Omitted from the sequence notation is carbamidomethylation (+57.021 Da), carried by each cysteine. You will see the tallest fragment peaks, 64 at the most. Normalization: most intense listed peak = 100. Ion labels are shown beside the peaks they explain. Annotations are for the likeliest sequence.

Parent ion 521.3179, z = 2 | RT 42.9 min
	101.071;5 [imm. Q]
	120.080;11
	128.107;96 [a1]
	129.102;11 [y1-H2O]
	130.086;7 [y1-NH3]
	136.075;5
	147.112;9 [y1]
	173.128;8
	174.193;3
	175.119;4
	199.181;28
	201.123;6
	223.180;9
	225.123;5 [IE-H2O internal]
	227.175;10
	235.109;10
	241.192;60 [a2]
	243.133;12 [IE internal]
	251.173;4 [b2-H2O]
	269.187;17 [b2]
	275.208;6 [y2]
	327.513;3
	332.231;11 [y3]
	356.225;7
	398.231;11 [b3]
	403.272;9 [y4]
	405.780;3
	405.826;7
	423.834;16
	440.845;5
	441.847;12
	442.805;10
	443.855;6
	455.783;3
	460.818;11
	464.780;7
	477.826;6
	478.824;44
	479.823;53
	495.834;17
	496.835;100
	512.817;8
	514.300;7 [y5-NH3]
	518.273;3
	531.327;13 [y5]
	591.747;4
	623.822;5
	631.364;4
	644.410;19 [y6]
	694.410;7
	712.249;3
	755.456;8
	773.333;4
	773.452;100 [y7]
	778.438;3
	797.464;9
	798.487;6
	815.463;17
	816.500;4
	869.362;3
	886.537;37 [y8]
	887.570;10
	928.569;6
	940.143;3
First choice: [+42.0106]-LIELQAGKK, 99%
Chemical formula: C47H84N12O14
Intensity explained: 46%
Backbone bonds with an ion: 8 of 8
Source protein: Glucosidase 2 subunit beta (PRKCSH, P14314)
Precursor neutral mass: 1040.621 Da

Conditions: This one is from Homo sapiens. enzyme=trypsin. The spectra were recorded with HCD fragmentation.